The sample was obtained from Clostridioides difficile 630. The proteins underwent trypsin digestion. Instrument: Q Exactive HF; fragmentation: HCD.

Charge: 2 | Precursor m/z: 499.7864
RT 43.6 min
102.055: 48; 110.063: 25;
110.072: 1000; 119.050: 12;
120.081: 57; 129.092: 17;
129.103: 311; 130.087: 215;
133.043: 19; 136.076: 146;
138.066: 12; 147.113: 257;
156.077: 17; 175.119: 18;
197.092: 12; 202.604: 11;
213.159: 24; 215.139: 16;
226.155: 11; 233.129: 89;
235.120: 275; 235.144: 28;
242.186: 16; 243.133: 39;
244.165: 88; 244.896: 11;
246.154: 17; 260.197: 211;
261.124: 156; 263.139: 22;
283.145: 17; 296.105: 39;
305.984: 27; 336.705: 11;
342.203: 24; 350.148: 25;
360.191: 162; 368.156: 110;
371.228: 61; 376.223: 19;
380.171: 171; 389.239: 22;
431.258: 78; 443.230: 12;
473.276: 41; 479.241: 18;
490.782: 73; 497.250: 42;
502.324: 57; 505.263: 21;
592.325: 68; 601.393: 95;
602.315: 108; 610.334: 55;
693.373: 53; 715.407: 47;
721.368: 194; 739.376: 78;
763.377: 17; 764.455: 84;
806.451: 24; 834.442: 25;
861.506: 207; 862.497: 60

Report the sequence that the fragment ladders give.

Charge 2+ and m/z 499.7864 put the neutral mass of the precursor at 997.558 Da.

For the y series, read from the C-terminus and start from water plus a proton (19.018):
y1 147.113: +128.095 = K
y2 260.197: +113.084 = L/I
y3 389.239: +129.042 = E
y4 502.324: +113.085 = L/I
y5 601.393: +99.069 = V
y6 764.455: +163.062 = Y
y7 861.506: +97.051 = P
Step from the last y ion to MH+: 137.06 = H

b series | from N-terminus | start H+ (1.007):
b2 235.120: +234.113 = a gap that may be A + Y, or F + S, or H + P (this step gives no order)
b4 497.250: +262.130 = a gap that may be V + Y (this step gives no order)
b5 610.334: +113.084 = L/I
b6 739.376: +129.042 = E
Subtract the last b ion from the whole peptide (MH+, less water): 241.18 = a gap that may be K + L/I (this step gives no order)

The matched sequence, HPYVLELK, has a theoretical mass of 997.560 Da. The ladders do not distinguish L from I.

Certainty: near certain, 99%
Interpreted peaks: 102.055 (imm. E), 110.072 (imm. H), 129.103 (y1-H2O), 130.087 (y1-NH3), 136.076 (imm. Y), 147.113 (y1), 213.159 (internal VL), 215.139 (internal LE-CO), 233.129 (internal PY-CO), 235.120 (b2), 235.144 (internal YV-CO), 242.186 (y2-H2O), 243.133 (internal LE), 260.197 (y2), 261.124 (internal PY), 263.139 (internal YV), 342.203 (internal VLE), 360.191 (internal PYV), 371.228 (y3-H2O), 376.223 (internal YVL), 380.171 (b3-H2O), 389.239 (y3), 431.258 (y7²⁺), 473.276 (internal PYVL), 479.241 (b4-H2O), 490.782 (parent-H2O²⁺), 497.250 (b4), 502.324 (y4), 505.263 (internal YVLE), 592.325 (b5-H2O), 601.393 (y5), 602.315 (internal PYVLE), 610.334 (b5), 715.407 (internal PYVLEL), 721.368 (b6-H2O), 739.376 (b6), 764.455 (y6), 834.442 (b7-H2O), 861.506 (y7)